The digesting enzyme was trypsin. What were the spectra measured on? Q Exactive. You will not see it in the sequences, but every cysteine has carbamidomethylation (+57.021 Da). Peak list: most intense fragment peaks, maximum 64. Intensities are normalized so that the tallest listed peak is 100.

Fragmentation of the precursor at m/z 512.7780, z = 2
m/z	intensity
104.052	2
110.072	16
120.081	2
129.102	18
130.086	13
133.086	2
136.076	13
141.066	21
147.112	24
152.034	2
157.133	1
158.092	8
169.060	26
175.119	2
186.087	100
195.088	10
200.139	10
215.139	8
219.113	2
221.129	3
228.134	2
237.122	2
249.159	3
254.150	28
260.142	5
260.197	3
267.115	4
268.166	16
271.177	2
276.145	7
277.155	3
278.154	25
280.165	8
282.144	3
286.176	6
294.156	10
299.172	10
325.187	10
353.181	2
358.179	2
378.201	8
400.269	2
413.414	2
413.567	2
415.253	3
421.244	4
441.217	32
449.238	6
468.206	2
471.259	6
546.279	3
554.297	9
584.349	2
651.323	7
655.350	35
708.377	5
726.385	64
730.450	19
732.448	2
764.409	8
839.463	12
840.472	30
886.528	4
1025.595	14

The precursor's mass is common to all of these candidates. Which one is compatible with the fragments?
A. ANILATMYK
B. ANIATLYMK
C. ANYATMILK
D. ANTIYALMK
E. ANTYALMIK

B, peptide ANIATLYMK.

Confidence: confident
Peak identities: Imm-M at 104.052, y1-H2O at 129.102, y1-NH3 at 130.086, Imm-Y at 136.076, y1 at 147.112, a2 at 158.092, b2-NH3 at 169.060, b2 at 186.087, int. NI-CO at 200.139, int. TL at 215.139, int. NI at 228.134, int. LY-CO at 249.159, y2-H2O at 260.142, int. IAT-H2O at 268.166, a3 at 271.177, int. LY at 277.155, y2 at 278.154, b3-NH3 at 282.144, int. IAT at 286.176, b3 at 299.172, b4-NH3 at 353.181, int. TLY at 378.201, y3 at 441.217, int. ATLY at 449.238, b5 at 471.259, y4 at 554.297, b6 at 584.349, y5 at 655.350, y6-H2O at 708.377, y6 at 726.385, y7 at 839.463